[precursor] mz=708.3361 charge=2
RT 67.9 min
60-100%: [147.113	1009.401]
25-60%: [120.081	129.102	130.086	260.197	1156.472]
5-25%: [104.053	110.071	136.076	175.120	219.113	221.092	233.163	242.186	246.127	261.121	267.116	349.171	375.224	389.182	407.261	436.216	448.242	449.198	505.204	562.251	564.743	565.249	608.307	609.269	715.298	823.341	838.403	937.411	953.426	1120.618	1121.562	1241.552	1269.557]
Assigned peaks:
147.113: y1 +K
260.197: y2 +L
407.261: y3 +F
1121.562: y10
565.249: b5
823.341: b7 +EE
1009.401: b9 +AD
505.204: b9(2+)
1156.472: b10 +F
1269.557: b11 +L
129.102: y1-H2O
130.086: y1-NH3
242.186: y2-H2O
267.116: a2
104.053: Imm-M
120.081: Imm-F
136.076: Imm-Y
Leading candidate: YMGGREEADFLK 0.99
PTMs: none | Chemical formula: C62H94N16O20S | Mass error: +1.8 ppm | Bonds covered: 6 of 11 | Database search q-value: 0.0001 | From protein: Thioredoxin domain-containing protein (DPMN_031692, A0A9D4M3L0) | Residues: 480-491 | Precursor neutral mass: 1414.658 Da | Residues whose order the peaks leave open: Y1-M2, G3-R5, A8-D9

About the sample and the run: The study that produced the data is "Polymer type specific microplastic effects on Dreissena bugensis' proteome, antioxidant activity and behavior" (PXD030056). The sample was taken from Dreissena rostriformis bugensis. Sample conditions: material: digestive gland. Proteolysis: trypsin. Mass spectrometer used: Q Exactive HF-X.